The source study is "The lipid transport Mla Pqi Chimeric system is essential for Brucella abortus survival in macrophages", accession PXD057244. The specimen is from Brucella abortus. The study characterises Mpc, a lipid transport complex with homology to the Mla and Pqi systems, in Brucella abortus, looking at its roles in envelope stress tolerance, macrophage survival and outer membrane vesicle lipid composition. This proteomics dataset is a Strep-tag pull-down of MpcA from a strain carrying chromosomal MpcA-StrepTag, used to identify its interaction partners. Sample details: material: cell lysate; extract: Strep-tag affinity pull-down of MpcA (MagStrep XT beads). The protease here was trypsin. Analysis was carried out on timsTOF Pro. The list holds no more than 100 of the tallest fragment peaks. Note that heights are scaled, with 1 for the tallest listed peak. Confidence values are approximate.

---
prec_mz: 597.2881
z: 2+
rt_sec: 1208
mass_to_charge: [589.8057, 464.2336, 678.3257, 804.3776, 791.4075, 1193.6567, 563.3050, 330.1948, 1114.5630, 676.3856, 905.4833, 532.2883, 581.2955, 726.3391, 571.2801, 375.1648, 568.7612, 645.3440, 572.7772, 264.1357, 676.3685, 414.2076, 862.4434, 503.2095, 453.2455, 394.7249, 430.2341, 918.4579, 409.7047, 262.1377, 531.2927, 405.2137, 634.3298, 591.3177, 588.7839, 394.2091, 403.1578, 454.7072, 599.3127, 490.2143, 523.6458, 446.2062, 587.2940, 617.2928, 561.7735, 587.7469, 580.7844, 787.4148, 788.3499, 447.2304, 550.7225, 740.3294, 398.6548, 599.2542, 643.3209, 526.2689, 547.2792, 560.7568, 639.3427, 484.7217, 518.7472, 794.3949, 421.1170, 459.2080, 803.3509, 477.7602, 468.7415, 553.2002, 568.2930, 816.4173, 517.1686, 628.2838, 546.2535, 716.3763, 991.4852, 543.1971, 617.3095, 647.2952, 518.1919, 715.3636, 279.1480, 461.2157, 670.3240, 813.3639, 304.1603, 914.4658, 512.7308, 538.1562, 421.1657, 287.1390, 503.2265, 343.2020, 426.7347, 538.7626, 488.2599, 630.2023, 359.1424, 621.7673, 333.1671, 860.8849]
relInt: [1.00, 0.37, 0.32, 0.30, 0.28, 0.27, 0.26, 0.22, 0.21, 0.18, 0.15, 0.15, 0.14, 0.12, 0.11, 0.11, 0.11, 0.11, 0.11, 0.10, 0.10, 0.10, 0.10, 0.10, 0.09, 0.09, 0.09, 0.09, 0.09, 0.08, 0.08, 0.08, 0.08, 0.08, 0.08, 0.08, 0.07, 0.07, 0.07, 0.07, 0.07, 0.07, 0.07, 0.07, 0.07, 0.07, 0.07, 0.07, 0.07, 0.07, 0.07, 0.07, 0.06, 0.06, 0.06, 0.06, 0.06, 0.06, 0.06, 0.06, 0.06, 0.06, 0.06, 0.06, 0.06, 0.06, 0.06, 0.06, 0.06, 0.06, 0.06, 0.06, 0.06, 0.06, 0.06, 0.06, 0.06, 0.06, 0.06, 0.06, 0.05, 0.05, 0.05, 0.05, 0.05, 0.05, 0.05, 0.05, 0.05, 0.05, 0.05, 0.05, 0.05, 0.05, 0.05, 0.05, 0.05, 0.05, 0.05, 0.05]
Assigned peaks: y6 678.3257; y7 791.4075; y8 862.4434; y4 430.2341; y5 531.2927; precursor-NH3++ 588.7839; b4 403.1578; y10++ 561.7735; y9 991.4852
First choice: AMEALM[Oxidation]TTPGR
Estimated confidence: 90%
Runners-up: none
Modified residues: oxidation on M6
Calculated monoisotopic mass: 1192.5580 Da
Precursor error: +3.0 ppm
Bond coverage: 7 of 10
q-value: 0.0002
Organism: Brucella abortus